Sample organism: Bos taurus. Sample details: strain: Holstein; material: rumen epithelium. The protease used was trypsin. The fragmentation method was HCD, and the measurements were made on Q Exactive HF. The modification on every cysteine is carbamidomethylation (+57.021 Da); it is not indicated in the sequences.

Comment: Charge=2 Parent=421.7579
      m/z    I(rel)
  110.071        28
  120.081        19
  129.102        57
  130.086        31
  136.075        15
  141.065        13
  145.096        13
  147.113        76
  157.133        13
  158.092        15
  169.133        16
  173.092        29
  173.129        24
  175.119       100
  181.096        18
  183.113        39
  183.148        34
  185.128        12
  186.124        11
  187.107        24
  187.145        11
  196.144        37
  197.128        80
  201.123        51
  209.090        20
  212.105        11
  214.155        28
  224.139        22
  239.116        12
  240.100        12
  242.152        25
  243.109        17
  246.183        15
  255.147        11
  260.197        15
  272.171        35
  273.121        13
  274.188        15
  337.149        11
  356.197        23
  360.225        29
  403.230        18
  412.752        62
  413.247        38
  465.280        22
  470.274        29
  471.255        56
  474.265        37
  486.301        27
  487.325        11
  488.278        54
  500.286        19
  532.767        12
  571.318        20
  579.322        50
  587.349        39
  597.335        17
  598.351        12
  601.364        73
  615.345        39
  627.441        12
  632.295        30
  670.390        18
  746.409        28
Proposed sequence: QLIQNVK, very strong, 99%
Modified residues: none | Elemental formula: C37H67N11O11 | Mass error: -1.1 ppm | Backbone bonds with an ion: 5 of 6 | Measured neutral mass: 841.501 Da
Assignments:
* 147.113 = y1+
* 601.364 = y5+
* 412.752 = prec-H2O++
* 129.102 = y1-H2O+
* 471.255 = y4-NH3+
* 488.278 = y4+
* 579.322 = b5-H2O+
* 413.247 = prec-NH3++
* 130.086 = y1-NH3+
* 470.274 = y4-H2O+
* 360.225 = y3+
* 214.155 = a2+
* 242.152 = b2+
* 224.139 = b2-H2O+
* 465.280 = b4-H2O+
* 597.335 = b5+
* 246.183 = y2+